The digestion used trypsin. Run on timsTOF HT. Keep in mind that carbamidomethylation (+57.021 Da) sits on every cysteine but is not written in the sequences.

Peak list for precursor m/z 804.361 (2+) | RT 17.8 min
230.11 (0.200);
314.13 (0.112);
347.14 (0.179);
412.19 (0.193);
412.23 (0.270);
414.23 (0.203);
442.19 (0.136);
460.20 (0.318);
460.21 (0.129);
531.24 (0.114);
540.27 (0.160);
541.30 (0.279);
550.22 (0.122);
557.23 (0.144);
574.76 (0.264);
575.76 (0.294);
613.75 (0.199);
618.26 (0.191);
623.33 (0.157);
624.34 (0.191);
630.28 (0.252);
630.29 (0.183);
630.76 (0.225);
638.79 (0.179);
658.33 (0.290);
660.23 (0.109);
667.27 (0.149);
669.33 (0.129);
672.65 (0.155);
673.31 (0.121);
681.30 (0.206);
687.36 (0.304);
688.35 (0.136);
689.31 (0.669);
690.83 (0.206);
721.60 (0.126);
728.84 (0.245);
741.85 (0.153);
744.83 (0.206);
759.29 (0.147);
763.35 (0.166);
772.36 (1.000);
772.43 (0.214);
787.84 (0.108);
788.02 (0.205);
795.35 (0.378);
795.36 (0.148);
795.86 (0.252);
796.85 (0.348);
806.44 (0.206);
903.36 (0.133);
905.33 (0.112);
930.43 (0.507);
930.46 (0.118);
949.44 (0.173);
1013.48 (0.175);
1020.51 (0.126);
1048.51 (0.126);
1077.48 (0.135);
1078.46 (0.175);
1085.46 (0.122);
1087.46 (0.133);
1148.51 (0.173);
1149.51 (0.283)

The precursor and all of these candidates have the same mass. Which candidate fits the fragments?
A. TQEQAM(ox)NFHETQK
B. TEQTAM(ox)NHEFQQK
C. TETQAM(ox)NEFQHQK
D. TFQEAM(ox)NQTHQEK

C
Series b and y, matched ions: 2 for A, 8 for B, 11 for C and 0 for D.

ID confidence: confident
Peak identities: 412.23 is y3 +HQK; 687.36 is y5 +FQ; 930.43 is y7 +NE; 1077.48 is y8 +M(ox); 1148.51 is y9 +A; 574.76 is y9^2; 638.79 is y10^2 +Q; 689.31 is y11^2 +T; 460.20 is b4; 531.24 is b5 +A; 667.27 is b11^2; 630.28 is y10-NH3^2; 744.83 is y12-H2O^2; 314.13 is b3-H2O; 442.19 is b4-H2O; 903.36 is b8-H2O; 795.35 is parent-H2O^2; 347.14 is int. QAM(ox)